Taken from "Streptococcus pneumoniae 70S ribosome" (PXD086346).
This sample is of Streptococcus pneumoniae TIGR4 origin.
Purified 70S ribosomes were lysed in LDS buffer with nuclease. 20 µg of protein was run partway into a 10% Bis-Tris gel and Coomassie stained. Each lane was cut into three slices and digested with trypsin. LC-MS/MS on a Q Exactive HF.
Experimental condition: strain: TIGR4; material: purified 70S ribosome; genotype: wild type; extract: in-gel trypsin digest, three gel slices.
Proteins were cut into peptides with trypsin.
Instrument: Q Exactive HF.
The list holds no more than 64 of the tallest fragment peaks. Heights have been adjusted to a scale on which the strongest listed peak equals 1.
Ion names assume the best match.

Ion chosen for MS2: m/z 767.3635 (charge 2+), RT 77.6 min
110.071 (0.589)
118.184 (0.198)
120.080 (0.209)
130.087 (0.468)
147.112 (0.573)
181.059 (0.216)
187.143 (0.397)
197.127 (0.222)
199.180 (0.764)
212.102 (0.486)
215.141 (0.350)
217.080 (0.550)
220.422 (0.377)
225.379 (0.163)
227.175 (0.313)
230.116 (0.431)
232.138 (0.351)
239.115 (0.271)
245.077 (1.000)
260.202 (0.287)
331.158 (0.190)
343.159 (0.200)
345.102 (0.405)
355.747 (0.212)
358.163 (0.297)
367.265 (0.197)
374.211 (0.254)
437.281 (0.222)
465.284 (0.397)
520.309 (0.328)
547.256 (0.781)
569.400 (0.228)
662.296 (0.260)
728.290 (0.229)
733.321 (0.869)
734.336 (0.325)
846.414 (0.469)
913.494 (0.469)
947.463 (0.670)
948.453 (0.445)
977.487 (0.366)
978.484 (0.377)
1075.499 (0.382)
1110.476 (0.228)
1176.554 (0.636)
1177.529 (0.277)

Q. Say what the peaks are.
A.
- 232.138: y2
- 547.256: y4
- 662.296: y5
- 733.321: y6
- 846.414: y7
- 947.463: y8
- 1075.499: y9
- 1176.554: y10
- 245.077: b2
- 358.163: b3
- 217.080: a2
- 331.158: TQT internal

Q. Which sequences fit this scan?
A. DEITQTIADWEGR [99%]